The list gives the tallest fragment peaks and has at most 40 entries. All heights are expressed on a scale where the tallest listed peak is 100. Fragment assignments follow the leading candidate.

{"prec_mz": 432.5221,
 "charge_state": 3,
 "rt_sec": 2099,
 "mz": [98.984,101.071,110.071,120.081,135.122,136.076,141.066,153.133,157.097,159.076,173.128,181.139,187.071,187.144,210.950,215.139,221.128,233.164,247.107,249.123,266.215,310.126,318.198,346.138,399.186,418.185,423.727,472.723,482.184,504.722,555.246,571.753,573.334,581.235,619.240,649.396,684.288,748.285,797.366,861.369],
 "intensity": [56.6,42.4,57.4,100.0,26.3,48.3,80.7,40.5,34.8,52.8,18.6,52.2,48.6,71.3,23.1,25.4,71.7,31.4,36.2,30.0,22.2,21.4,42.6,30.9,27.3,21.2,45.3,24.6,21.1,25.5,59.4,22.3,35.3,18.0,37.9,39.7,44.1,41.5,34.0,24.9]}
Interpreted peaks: {"immonium H": 110.071, "immonium F": 120.081, "a2": 159.076, "b2": 187.071, "y4^2": 310.126, "y3-CH4SO": 418.185, "y7-CH4SO^2": 472.723, "y3": 482.184, "y7^2": 504.722, "y8^2": 555.246, "y4": 619.240, "y5-CH4SO": 684.288, "y5": 748.285, "y6-CH4SO": 797.366, "y6": 861.369}
Potential peptides:
1. ADTFLEHM(+15.99)C(+57.02)R (prob. 99%)
Mods: oxidation on M8 and carbamidomethylation on C9 | Chemical formula: C53H82N16O18S2 | Mass error: +0.8 ppm | Intensity explained: 39%

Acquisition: Sampled organism(s): Homo sapiens. Sample conditions: run type: fraction series; material: primary fibroblasts, quiescent; genotype: mixed 1:1: Atg5 knockout and wild type with vector; method: SILAC 13C6 Arg/Lys heavy (wild type) vs light (Atg5-/-), high-pH fractionation, Q Exactive; silac mix: heavy wild type plus vector, light Atg5-/-; fraction: fraction 4. Ion dissociation was performed by HCD.